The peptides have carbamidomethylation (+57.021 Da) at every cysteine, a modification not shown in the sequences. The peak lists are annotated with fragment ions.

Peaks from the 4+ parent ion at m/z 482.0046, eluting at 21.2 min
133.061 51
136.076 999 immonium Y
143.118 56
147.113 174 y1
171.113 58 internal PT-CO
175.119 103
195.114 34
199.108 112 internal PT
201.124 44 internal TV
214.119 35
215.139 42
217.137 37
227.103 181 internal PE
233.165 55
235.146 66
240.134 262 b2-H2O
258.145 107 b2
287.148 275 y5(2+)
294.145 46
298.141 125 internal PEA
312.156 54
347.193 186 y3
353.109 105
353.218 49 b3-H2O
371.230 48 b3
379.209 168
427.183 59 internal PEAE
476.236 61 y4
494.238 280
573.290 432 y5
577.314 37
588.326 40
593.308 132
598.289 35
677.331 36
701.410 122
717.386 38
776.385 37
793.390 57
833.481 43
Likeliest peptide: EKIETVKYPTYPEAEK
Certainty: high, 90%
Runners-up: none in contention
Mass error: +3.3 ppm; Explained intensity: 65%; Bonds covered: 6 of 15; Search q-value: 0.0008; Source protein: Alpha-(1,6)-fucosyltransferase (Fut8, Q9WTS2)

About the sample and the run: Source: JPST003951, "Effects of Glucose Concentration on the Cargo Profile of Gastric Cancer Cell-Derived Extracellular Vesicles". The origin of the sample is Mus musculus. Proteolysis: trypsin. These spectra were measured on Q Exactive.